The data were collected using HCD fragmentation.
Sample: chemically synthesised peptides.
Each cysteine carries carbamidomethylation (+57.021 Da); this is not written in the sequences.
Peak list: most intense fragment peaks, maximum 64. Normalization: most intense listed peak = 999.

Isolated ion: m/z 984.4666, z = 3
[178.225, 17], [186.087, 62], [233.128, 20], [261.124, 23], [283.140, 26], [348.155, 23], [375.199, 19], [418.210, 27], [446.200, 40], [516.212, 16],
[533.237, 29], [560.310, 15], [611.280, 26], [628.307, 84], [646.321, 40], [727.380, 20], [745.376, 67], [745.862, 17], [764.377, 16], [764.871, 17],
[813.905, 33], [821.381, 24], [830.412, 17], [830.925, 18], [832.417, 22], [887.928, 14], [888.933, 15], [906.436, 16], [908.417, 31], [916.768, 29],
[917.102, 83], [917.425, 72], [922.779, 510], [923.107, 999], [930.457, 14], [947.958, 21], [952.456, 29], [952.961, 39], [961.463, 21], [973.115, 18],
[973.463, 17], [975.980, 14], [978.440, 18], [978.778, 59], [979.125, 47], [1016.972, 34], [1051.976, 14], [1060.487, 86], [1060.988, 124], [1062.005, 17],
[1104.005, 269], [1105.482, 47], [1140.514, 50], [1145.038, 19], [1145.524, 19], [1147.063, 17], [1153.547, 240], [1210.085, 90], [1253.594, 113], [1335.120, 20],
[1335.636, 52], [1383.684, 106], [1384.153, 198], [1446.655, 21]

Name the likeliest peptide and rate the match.
ANPYSIVSSEEDGLHLVTMSGANGFGNGK
Assignment confidence: 99%

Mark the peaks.
186.087 = b2; 283.140 = b3; 348.155 = internal-PYS; 375.199 = y4; 418.210 = a4; 446.200 = b4; 516.212 = b5-NH3; 533.237 = b5; 560.310 = internal-PYSIV; 611.280 = y13-H2O^2; 628.307 = b6-H2O; 646.321 = b6; 727.380 = b7-H2O; 745.376 = b7; 764.377 = y8; 821.381 = y9; 830.412 = y17^2; 832.417 = b8; 887.928 = y18^2; 906.436 = b17^2; 908.417 = y10; 947.958 = b18-H2O^2; 952.456 = y19^2; 952.961 = y19^2 M+1; 978.778 = prec-NH3^3; 1016.972 = y20^2; 1051.976 = y21-NH3^2; 1060.487 = y21^2; 1060.988 = y21^2 M+1; 1104.005 = y22^2; 1140.514 = y12; 1145.038 = y23-NH3^2; 1153.547 = y23^2; 1210.085 = y24^2; 1253.594 = y25^2; 1335.120 = y26^2; 1335.636 = y14-NH3

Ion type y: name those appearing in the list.
y4, y8, y9, y10, y12, y17, y18, y19, y20, y21, y22, y23, y24, y25 and y26.

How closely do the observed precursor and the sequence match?
m/z calculated: 984.4662. Resulting error: +0.4 ppm.

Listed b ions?
b2, b3, b4, b5, b6, b7, b8 and b17.

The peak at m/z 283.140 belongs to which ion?
The identity of the m/z 283.140 peak is b3: the first 3 residues (ANP), charge 1+.